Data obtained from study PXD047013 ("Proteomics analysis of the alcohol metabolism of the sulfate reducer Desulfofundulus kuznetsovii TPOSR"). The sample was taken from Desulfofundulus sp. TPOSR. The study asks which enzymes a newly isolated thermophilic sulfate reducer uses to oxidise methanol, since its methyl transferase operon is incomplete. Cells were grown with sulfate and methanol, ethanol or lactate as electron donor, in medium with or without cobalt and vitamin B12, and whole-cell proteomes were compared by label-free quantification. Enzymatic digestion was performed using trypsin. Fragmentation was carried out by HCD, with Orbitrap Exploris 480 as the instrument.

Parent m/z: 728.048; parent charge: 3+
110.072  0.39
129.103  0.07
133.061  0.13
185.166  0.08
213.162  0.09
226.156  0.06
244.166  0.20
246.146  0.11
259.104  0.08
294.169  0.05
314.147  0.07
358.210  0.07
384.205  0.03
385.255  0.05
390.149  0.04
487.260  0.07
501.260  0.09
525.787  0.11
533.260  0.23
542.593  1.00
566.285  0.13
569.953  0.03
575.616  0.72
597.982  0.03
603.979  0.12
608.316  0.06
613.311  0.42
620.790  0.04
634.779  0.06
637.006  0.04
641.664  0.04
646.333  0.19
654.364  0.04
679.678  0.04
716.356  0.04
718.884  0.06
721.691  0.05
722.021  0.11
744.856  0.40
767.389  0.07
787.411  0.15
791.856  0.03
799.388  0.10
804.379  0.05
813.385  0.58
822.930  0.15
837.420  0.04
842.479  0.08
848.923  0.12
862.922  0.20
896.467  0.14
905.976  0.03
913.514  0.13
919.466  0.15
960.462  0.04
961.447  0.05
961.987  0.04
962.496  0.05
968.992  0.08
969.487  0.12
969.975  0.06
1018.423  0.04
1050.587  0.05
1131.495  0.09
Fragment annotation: y1 +N (133.061), y2 +I (246.146), y16++ (896.467), b2 +HR (294.169), b6 (767.389), b6++ (384.205), b8++ +PH (501.260), b10++ +VD (608.316), b13++ +TGD (744.856), b14++ +H (813.385), b15++ +V (862.922), b16++ +I (919.466), b17++ +V (968.992), y10-NH3++ (533.260), b14-H2O++ (804.379), immonium H (110.072), b17++ 13C (969.487)
ID: HRPQFTPHVDTGDHVIVIN
How sure: 99%
Mods: none
Bonds covered: 11 of 18
Termini: one end was not made by the enzyme
Order not shown by the fragments: H1-R2, Q4-T6, P7-H8, V9-D10, T11-D13